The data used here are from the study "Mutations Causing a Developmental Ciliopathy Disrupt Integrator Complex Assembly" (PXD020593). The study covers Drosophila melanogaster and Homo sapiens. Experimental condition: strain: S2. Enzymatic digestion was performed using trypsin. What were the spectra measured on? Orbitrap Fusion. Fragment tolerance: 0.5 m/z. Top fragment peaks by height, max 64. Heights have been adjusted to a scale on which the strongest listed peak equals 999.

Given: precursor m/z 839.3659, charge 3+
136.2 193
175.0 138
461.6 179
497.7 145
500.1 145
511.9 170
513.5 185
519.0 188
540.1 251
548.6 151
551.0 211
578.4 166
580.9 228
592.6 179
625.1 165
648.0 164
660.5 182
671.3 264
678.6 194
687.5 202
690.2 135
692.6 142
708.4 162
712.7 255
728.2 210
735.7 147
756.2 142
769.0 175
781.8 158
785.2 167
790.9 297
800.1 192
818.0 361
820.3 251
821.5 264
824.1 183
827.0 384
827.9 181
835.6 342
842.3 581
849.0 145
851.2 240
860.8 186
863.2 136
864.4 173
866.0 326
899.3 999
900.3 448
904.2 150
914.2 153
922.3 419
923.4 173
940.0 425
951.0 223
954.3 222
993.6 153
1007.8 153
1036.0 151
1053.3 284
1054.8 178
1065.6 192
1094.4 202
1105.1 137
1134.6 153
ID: SGPRPGGGAGGAMN(deam)STNM(ox)GGGGGGGGGGGPR (0.35) or SGPRPGGGAGGAMNSTN(deam)M(ox)GGGGGGGGGGGPR (0.30) or SGPRPGGGAGGAMNSTNM(ox)GGGGGGGGGGGPR picked at isotope +1 (0.25)
Matched peaks, assuming the first:
175.0 → y1+
500.1 → y6+
671.3 → y9+
728.2 → y10+
785.2 → y11+
842.3 → y12+
899.3 → y13+
580.9 → y15++
954.3 → y24++
922.3 → b12+
461.6 → b12++
1053.3 → b13+
678.6 → b16++
735.7 → b17++
866.0 → b20++
1094.4 → b28++
900.3 → y13+ M+1